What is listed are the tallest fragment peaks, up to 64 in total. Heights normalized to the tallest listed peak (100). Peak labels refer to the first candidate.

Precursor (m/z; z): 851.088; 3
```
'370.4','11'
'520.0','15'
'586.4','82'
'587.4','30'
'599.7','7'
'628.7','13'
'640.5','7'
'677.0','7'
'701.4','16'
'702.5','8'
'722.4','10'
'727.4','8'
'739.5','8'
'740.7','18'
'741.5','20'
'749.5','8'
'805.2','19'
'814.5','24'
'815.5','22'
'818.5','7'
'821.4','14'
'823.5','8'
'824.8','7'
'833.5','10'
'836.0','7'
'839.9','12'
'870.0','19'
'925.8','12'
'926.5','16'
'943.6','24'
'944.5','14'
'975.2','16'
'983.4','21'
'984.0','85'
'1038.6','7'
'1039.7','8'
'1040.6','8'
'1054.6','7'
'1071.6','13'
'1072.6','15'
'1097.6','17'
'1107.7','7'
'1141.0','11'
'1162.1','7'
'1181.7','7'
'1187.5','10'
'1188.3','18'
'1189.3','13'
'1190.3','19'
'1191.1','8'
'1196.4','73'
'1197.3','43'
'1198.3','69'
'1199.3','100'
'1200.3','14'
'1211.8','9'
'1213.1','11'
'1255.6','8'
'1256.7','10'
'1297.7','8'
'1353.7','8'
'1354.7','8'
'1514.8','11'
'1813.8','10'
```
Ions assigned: 586.4 y(5); 701.4 y(6) +D; 814.5 y(7) +L; 943.6 y(8) +E; 1071.6 y(9) +Q; 1353.7 y(12) +GPQ; 739.5 b(3) +(tmtpro)-YRD; 370.4 b(3) 2+; 1038.6 b(6) +VAE; 520.0 b(6) 2+; 599.7 b(7) 2+ +C(cam); 1255.6 b(8) +G; 628.7 b(8) 2+; 677.0 b(9) 2+ +P; 740.7 b(10) 2+ +Q; 805.2 b(11) 2+ +Q; 925.8 b(13) 2+ +EL; 983.4 b(14) 2+ +D; 1141.0 b(17) 2+ +LNS; 1054.6 y(9)-NH3; 722.4 b(3)-NH3; 587.4 y(5) isotope; 702.5 y(6) isotope; 944.5 y(8) isotope; 1354.7 y(12) isotope
Interpretation: (tmtpro)-YRDVAEC(cam)GPQQELDLNSPR (near certain)
PTMs: a TMTpro tag on the N-terminus and carbamidomethylation on C7
Molecular formula: C101[13C]7H172N30[15N]2O37S
Monoisotopic mass: 2550.2457 Da
Source protein: Mini-chromosome maintenance complex-binding protein (MCMBP, Q9BTE3)
Neutral mass: 2550.242 Da
Order not fixed by the main ion series: Y1-D3, V4-E6, L15-S17, P18-R19

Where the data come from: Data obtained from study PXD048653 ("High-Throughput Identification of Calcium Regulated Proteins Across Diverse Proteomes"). The sample was taken from Homo sapiens. Sample conditions: strain: HEK293T; material: cell lysate, soluble fraction after heating; treatment: thermal gradient 42-62 °C (PISA); fraction: 3. The enzyme used for digestion was trypsin. Fragmentation: CID; instrument: Orbitrap Eclipse. Fragment masses are of low resolution, good to about 0.5 m/z.